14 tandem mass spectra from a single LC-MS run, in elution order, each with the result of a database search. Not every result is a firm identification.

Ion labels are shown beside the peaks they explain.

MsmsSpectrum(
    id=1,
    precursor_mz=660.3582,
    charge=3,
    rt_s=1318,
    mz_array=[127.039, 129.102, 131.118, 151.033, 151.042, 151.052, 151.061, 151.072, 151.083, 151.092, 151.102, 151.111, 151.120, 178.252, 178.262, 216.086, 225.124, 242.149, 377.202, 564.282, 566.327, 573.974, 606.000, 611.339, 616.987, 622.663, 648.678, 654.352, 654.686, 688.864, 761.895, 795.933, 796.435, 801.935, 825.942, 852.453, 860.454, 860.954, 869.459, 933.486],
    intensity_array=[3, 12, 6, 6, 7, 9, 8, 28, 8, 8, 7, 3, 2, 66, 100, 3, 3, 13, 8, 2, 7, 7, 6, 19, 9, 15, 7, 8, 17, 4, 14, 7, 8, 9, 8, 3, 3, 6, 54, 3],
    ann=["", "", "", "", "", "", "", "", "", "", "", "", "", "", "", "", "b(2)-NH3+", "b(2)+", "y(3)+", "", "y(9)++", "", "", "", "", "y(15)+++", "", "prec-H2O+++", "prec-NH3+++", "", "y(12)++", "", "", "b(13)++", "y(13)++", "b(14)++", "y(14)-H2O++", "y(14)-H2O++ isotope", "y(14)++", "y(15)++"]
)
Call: IQSKFEDLNKRKDTKE
Confidence in the match: fairly confident, 90%
Alternative assignments: none found
Modifications: none; Share of listed intensity explained: 33%; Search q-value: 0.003; Residues whose order the peaks leave open: F5-D7, L8-D13, K15-E16

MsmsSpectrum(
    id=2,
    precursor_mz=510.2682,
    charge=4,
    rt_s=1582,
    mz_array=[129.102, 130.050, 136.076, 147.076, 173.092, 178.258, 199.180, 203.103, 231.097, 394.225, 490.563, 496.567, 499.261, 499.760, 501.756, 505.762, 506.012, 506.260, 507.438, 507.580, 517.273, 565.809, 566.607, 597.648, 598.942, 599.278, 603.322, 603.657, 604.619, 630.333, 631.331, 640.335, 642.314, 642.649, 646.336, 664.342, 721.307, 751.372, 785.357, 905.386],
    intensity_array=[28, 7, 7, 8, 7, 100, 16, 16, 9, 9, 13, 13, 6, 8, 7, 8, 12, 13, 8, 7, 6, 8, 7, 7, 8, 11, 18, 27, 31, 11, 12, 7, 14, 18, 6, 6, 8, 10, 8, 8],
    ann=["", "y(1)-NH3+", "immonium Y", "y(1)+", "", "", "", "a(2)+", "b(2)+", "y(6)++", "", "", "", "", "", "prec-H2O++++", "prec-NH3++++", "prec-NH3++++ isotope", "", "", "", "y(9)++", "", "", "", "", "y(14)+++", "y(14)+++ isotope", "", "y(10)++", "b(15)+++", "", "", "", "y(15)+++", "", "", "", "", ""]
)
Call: TEKEKYEITEQRKIDQ
Confidence in the match: fairly confident, 90%
Alternative assignments: none found
Modifications: none; Share of listed intensity explained: 32%; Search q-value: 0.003; Residues whose order the peaks leave open: K3-Y6, I8-E10, Q11-D15

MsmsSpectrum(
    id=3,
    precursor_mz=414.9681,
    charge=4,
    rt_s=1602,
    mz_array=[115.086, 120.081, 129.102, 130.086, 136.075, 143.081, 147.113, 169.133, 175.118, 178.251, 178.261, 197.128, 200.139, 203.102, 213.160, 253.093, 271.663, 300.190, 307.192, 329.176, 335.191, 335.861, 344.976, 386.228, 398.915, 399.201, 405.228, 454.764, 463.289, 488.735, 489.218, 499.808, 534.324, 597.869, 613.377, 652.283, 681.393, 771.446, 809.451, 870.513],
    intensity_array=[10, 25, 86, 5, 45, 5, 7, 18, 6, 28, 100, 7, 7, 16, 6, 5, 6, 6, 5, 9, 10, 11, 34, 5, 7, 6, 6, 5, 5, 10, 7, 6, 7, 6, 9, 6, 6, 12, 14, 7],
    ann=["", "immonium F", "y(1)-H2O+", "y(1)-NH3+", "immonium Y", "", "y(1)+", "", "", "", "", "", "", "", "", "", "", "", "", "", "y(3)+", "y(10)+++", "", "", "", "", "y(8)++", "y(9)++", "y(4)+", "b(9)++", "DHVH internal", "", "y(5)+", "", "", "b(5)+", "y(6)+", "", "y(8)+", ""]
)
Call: YDHVHPVGAFAKTSK
Confidence in the match: confident, 99%
Alternative assignments: none found
Modifications: none; Share of listed intensity explained: 44%; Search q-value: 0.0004; Residues whose order the peaks leave open: Y1-H5, G8-A9, T13-S14

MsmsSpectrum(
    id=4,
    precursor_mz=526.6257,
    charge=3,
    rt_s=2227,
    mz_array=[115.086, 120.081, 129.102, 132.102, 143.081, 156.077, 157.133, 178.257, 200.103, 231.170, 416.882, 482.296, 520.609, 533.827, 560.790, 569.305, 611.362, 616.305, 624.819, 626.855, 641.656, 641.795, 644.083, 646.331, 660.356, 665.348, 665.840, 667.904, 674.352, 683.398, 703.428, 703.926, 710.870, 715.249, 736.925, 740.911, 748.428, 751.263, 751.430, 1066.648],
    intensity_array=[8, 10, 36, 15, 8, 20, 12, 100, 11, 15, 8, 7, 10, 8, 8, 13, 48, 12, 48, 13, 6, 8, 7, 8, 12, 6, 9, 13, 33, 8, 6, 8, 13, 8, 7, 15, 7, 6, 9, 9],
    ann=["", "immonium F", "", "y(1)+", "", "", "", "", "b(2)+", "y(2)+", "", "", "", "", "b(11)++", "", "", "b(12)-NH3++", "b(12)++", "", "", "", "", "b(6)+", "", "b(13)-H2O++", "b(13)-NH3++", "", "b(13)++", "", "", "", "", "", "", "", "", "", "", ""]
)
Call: AQKGNFSKTSAQVVL
Confidence in the match: fairly confident, 90%
Alternative assignments: none found
Modifications: none; Share of listed intensity explained: 29%; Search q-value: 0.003; Residues whose order the peaks leave open: A1-Q2, K3-F6, S7-A11

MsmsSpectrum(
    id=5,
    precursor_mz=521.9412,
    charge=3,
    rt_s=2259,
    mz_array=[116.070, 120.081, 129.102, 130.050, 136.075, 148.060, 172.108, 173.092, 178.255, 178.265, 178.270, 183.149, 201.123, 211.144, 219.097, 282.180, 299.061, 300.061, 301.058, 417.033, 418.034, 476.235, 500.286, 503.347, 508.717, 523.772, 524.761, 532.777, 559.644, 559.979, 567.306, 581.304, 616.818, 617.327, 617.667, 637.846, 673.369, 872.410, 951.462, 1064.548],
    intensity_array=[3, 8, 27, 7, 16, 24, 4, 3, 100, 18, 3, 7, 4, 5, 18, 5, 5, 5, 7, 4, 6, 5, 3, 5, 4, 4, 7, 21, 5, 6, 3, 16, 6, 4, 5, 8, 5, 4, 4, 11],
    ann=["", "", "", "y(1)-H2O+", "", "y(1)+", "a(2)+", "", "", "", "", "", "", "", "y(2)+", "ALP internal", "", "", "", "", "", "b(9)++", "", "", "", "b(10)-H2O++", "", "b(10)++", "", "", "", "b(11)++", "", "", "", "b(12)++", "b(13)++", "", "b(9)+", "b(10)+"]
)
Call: AQHKDQTAALPLAAE
Confidence in the match: fairly confident, 90%
Alternative assignments: none found
Modifications: none; Share of listed intensity explained: 32%; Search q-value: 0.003; Residues whose order the peaks leave open: A1-A9

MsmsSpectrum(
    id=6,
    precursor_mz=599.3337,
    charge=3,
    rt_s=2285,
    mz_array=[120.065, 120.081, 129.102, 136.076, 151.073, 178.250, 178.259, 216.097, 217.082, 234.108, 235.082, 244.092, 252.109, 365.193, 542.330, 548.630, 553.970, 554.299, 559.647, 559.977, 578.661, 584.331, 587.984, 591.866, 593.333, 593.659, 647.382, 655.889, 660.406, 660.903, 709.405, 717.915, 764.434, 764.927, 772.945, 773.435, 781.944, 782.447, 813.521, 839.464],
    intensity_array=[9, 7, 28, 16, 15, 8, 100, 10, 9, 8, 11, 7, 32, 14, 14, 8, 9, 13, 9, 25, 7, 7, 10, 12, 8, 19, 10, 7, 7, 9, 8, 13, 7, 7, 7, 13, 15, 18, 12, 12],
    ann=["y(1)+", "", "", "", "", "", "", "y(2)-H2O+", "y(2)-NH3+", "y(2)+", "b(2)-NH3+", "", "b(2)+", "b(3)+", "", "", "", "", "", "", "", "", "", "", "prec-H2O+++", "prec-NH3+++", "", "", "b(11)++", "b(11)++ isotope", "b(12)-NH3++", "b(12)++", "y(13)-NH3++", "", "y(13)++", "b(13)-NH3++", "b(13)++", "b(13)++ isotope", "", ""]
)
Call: NHLLKNMKKIVDQNT
Confidence in the match: fairly confident, 90%
Alternative assignments: none found
Modifications: none; Share of listed intensity explained: 39%; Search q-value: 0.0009; Residues whose order the peaks leave open: N1-H2, L4-V11

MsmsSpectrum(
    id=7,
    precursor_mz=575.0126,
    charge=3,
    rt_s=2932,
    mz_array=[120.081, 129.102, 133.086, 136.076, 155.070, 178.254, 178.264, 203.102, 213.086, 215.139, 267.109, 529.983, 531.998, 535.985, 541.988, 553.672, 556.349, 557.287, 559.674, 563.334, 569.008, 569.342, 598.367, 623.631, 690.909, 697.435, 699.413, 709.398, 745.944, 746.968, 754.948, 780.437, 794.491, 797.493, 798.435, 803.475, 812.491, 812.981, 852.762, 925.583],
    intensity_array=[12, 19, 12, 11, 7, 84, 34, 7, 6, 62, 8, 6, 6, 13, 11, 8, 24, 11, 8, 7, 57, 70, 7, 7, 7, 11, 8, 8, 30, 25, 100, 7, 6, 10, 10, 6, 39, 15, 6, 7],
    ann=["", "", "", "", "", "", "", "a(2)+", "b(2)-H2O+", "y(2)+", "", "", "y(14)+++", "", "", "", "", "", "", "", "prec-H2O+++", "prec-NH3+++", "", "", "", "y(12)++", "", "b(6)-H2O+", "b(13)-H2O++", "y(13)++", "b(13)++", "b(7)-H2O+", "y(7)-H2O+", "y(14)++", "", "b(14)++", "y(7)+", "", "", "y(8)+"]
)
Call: ETVLRQAIAERIKPV
Confidence in the match: confident, 99%
Alternative assignments: none found
Modifications: none; Share of listed intensity explained: 58%; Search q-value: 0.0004; Residues whose order the peaks leave open: L4-A7, A9-K13

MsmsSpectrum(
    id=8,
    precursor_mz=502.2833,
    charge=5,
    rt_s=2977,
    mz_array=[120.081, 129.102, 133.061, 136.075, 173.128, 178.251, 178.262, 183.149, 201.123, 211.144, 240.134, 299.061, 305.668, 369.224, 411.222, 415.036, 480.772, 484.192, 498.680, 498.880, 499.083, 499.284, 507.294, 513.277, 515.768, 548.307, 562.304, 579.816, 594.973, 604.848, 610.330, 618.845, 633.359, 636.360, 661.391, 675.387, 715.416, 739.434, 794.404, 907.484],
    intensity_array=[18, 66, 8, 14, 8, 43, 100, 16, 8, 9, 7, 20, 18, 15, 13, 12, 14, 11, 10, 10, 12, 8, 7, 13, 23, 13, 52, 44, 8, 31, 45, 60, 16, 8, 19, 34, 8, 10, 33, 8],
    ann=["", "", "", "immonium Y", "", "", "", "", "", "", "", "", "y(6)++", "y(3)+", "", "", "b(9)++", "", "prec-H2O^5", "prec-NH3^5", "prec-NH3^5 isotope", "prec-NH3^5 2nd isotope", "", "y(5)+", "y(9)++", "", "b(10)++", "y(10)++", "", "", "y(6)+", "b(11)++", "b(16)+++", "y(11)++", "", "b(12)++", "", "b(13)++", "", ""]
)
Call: (pyro)-QPPRARITGYIIKYEKPGSPPR
Confidence in the match: fairly confident, 90%
Alternative assignments: none found
Modifications: cyclisation to pyroglutamate on the N-terminus; Share of listed intensity explained: 46%; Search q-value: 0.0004; Residues whose order the peaks leave open: Q1-G9, Y14-K16, G18-S19, P20-R22

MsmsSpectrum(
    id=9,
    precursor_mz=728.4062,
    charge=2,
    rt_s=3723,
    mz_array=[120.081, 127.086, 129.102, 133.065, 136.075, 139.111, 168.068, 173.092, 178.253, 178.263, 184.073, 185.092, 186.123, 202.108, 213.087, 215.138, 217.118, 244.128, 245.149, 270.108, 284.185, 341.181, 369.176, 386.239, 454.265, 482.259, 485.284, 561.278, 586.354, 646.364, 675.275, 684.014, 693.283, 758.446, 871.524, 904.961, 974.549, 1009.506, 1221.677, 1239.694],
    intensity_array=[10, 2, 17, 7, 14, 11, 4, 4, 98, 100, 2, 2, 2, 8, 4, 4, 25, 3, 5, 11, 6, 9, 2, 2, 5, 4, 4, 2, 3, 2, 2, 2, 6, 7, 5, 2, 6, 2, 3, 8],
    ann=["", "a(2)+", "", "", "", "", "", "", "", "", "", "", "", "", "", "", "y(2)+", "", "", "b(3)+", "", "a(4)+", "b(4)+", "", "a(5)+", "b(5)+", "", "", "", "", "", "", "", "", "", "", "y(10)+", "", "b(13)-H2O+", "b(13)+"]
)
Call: GPDVLTATVSGKLPT
Confidence in the match: fairly confident, 90%
Alternative assignments: none found
Modifications: none; Share of listed intensity explained: 18%; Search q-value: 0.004; Residues whose order the peaks leave open: G1-D3, T6-L13, P14-T15

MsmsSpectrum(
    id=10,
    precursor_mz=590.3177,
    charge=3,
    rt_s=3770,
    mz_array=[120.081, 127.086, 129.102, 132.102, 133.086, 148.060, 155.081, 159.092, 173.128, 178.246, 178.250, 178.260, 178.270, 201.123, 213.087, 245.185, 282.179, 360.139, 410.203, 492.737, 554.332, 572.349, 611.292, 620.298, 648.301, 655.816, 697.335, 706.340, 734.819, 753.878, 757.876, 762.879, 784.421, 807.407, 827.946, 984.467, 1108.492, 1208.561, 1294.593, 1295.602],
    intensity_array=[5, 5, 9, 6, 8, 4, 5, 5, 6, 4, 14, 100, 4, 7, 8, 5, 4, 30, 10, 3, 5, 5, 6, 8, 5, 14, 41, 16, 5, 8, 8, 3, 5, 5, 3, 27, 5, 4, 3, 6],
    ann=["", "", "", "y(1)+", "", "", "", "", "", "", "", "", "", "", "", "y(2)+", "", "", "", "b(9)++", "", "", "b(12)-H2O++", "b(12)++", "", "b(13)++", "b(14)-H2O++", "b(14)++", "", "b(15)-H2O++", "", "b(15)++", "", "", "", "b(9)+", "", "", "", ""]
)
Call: ASSHRNSMIPSAATLII
Confidence in the match: fairly confident, 90%
Alternative assignments: none found
Modifications: none; Share of listed intensity explained: 32%; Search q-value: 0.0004; Residues whose order the peaks leave open: A1-I9, P10-A12

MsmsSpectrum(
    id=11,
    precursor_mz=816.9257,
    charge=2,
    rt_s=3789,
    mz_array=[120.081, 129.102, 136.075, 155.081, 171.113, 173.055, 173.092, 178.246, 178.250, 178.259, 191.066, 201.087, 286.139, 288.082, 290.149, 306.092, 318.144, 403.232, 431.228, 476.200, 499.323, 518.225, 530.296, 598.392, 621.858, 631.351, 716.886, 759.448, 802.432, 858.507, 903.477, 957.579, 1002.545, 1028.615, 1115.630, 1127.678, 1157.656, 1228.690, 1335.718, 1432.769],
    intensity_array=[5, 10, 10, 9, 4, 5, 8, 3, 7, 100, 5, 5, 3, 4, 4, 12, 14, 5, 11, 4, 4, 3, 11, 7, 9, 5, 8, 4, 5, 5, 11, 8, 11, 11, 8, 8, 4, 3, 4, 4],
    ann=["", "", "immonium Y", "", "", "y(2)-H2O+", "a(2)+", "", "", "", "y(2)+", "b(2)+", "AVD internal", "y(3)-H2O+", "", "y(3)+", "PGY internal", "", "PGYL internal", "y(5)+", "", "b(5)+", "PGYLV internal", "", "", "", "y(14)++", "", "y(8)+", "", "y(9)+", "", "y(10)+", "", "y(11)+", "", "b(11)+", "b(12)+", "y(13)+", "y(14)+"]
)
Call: AEPGYLVTKVVAVDGD
Confidence in the match: confident, 99%
Alternative assignments: none found
Modifications: none; Share of listed intensity explained: 42%; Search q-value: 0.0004; Residues whose order the peaks leave open: A1-E2, G4-Y5, K9-V11, G15-D16

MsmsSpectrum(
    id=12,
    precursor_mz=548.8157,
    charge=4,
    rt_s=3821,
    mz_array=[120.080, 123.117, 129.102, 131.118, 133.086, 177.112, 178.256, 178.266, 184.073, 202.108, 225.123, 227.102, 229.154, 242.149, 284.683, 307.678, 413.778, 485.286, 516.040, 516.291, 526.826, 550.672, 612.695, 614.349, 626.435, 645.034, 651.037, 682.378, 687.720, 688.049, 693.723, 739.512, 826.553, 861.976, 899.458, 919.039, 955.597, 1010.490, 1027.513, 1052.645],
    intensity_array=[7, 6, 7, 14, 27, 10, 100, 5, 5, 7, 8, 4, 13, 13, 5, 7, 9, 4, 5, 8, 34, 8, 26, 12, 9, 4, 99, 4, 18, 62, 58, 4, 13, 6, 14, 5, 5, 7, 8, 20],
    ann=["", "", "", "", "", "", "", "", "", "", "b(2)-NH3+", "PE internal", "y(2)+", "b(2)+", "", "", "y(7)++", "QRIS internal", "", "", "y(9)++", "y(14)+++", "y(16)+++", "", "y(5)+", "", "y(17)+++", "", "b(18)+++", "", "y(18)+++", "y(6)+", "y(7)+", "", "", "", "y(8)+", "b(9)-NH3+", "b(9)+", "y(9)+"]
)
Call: IQDGEQRISLPESLKRIPI
Confidence in the match: confident, 99%
Alternative assignments: none found
Modifications: none; Share of listed intensity explained: 53%; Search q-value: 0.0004; Residues whose order the peaks leave open: G4-E5, Q6-S9, K15-I17

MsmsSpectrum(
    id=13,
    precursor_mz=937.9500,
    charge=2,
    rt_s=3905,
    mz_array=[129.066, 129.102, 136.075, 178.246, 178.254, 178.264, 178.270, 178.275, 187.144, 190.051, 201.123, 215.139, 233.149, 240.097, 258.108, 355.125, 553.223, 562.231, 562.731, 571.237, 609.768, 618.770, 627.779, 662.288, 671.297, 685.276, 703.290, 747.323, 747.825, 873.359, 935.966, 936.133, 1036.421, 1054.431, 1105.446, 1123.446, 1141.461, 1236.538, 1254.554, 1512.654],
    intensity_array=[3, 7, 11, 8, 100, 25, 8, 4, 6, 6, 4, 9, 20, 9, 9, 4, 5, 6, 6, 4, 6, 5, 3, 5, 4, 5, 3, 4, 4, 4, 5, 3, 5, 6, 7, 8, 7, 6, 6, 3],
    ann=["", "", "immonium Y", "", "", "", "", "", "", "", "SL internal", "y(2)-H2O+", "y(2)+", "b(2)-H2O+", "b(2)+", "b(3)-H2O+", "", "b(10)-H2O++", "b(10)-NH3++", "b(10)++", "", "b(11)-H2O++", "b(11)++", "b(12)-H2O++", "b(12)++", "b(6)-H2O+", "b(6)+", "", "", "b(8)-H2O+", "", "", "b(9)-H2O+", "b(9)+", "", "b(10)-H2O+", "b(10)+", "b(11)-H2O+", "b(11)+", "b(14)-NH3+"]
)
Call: EQDSKDSTYSLSSTLTL
Confidence in the match: fairly confident, 90%
Alternative assignments: none found
Modifications: none; Share of listed intensity explained: 43%; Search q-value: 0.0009; Residues whose order the peaks leave open: E1-Q2, D3-D6, S7-Y9, S13-L15, T16-L17

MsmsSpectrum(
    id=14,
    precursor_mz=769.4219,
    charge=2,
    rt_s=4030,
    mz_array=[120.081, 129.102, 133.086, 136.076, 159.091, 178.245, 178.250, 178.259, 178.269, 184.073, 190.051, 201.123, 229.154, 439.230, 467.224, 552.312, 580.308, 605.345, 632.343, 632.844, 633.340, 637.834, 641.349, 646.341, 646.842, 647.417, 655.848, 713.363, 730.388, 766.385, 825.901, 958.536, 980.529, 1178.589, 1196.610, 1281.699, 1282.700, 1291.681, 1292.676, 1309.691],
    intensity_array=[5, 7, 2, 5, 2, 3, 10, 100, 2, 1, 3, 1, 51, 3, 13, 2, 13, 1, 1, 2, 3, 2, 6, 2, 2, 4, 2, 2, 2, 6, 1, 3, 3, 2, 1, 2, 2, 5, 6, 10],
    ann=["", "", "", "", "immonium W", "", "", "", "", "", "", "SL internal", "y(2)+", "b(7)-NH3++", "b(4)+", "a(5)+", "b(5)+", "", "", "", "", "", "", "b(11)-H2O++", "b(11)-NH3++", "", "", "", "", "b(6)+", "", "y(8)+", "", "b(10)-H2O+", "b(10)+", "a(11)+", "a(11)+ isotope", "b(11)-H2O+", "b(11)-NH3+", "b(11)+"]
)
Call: DTLHIWKTNSLPL
Confidence in the match: leaning, 70%
Alternative assignments: DTIHIWKTNSLPL (doubtful, 20%)

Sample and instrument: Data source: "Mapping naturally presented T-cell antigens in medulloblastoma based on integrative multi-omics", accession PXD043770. Sample source (organism): Homo sapiens. Immunopeptidomics atlas of medulloblastoma: HLA class I and class II peptides were immunoprecipitated from tumors of patients and sequenced by LC-MS/MS to find tumor-associated antigens, compared against a benign immunopeptidome database and integrated with transcriptomic and epigenetic data. Each tumor gives HLA class I and, for some, class II eluates, often with repeated injections. These peptides were analyzed without prior protease digestion. Data were collected with HCD fragmentation on Orbitrap Fusion Lumos.